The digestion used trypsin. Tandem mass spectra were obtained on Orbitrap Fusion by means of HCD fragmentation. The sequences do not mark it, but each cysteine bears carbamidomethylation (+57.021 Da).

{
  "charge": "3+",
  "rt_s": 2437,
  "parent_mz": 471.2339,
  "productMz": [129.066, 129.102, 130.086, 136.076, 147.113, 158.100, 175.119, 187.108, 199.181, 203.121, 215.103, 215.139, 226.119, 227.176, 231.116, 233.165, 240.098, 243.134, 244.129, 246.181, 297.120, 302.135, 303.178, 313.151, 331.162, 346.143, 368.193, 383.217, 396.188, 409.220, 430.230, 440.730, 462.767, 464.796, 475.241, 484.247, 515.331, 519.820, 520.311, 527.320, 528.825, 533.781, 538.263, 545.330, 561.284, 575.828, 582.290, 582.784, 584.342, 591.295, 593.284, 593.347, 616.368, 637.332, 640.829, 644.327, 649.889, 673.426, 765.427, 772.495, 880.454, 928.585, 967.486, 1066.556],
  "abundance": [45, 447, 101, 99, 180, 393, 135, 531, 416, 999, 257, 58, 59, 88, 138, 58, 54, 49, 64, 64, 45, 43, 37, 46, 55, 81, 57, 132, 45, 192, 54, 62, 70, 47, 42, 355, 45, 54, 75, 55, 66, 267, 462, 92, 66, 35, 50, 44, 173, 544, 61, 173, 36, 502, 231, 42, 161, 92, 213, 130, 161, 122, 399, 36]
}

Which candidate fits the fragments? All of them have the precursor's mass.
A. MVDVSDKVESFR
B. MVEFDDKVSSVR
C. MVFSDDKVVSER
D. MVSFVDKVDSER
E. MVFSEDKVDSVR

The answer is MVDVSDKVESFR, option A.

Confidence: secure
Assignments: 175.119 y1, 187.108 VS internal, 203.121 a2, 215.103 VD internal, 231.116 b2, 244.129 DK internal, 302.135 DVS internal, 313.151 SDK-H2O internal, 331.162 SDK internal, 346.143 b3, 383.217 y6²⁺, 409.220 y3, 430.230 VSDK internal, 440.730 y7²⁺, 475.241 y8-H2O²⁺, 484.247 y8²⁺, 533.781 y9²⁺, 538.263 y4, 582.290 y10-H2O²⁺, 582.784 y10-NH3²⁺, 591.295 y10²⁺, 637.332 y5, 640.829 y11²⁺, 765.427 y6, 880.454 y7, 967.486 y8, 1066.556 y9